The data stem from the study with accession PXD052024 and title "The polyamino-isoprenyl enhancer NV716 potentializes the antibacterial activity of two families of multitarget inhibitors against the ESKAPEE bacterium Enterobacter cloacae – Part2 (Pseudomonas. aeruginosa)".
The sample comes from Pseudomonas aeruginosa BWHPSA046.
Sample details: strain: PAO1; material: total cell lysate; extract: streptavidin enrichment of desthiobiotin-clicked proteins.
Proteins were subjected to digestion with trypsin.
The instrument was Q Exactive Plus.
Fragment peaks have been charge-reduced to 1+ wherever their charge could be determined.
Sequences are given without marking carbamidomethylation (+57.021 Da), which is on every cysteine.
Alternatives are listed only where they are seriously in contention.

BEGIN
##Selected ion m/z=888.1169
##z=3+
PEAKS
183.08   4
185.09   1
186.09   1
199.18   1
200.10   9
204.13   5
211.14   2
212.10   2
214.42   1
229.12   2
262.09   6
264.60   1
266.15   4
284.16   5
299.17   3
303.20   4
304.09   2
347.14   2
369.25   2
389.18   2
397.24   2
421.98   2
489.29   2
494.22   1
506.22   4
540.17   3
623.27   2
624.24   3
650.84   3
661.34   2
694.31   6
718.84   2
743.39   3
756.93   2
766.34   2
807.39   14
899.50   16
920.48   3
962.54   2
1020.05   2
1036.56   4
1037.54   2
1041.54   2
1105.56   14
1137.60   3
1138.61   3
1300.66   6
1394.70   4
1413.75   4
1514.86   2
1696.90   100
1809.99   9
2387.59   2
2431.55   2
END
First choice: AIAQVGTISANSDESIGQIIAEAM[Oxidation]EK
Assignment confidence: fairly confident, 90%
Modifications: oxidation on M24; Mass error: +4.6 ppm; Matched intensity: 15%; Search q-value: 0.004; Order not shown by the fragments: A1-I16, G17-Q18, M24-K26
Explained peaks: 212.10 (y3++); 494.22 (y4); 623.27 (y5); 694.31 (y6); 743.39 (y7-CH4SO); 807.39 (y7); 920.48 (y8); 1105.56 (y10)
Probable co-eluting peptide: AQM[Oxidation]NYDLIPSVIYTHPEIAWVGK/3 at m/z 887.78, with 200.10 (b2); 204.13 (y2); 303.20 (y3); 347.14 (b3); 624.24 (b5); 899.50 (y8); 1036.56 (y9); 1413.75 (y12); 1696.90 (y15); 1809.99 (y16)